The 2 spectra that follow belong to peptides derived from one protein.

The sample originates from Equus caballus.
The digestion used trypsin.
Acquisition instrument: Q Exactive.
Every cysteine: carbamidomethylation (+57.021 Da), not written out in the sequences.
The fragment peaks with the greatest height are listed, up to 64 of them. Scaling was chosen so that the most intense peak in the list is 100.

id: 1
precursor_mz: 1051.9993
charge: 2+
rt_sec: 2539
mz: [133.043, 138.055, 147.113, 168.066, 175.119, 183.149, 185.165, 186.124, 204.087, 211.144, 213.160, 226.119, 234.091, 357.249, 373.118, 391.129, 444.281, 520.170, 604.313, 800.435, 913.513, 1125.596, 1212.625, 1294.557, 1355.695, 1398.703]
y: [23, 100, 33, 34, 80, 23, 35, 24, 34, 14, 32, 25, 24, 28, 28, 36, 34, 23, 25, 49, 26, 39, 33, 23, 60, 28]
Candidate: CTEEGKWSPDLPVCSPIK
Estimated confidence: near certain
Could also be: -
Annotation: 147.113: y1, 357.249: y3, 444.281: y4, 604.313: y5, 800.435: y7, 913.513: y8, 1125.596: y10, 1212.625: y11, 1398.703: y12, 391.129: b3, 520.170: b4, 373.118: b3-18, 133.043: a1, 234.091: a2, 183.149: internal LP-28, 186.124: internal GK, 211.144: internal LP

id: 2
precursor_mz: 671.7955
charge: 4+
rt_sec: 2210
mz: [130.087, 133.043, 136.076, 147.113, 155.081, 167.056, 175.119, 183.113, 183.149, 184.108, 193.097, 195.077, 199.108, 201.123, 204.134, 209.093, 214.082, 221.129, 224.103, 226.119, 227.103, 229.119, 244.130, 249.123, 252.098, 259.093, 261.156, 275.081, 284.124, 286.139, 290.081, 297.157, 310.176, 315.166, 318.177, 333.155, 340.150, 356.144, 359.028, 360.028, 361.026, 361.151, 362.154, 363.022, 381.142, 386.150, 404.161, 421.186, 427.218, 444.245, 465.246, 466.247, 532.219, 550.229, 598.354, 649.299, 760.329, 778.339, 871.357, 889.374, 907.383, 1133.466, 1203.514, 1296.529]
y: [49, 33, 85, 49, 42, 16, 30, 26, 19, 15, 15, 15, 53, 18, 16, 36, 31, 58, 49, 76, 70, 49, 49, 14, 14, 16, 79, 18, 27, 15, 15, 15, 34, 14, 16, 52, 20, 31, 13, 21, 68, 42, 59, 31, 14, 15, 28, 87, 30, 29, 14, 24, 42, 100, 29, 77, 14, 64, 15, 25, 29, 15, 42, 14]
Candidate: DKATFGCHDTYVLDGPEEVECNK
Estimated confidence: near certain
Could also be: -
Annotation: 147.113: y1, 261.156: y2, 421.186: y3, 550.229: y4, 649.299: y5, 778.339: y6, 907.383: y7, 244.130: b2, 315.166: b3, 1133.466: b10, 1296.529: b11, 130.087: y1-17, 404.161: y3-17, 532.219: y4-18, 760.329: y6-18, 889.374: y7-18, 226.119: b2-18, 227.103: b2-17, 297.157: b3-18, 1203.514: b21-18^2, 155.081: internal GP, 201.123: internal LD-28, 221.129: internal TF-28, 229.119: internal LD, 249.123: internal TF, 259.093: internal EE, 275.081: internal CN, 284.124: internal GPE, 286.139: internal LDG, 290.081: internal EC, 356.144: internal PEE, 133.043: imm C(cam), 136.076: imm Y

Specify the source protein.
Beta-2-glycoprotein 1 (APOH, F6Z041).

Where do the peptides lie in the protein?
CTEEGKWSPDLPVCSPIK (124-141), DKATFGCHDTYVLDGPEEVECNK (228-250).

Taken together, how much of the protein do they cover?
41 of 345 amino acid residues (12%).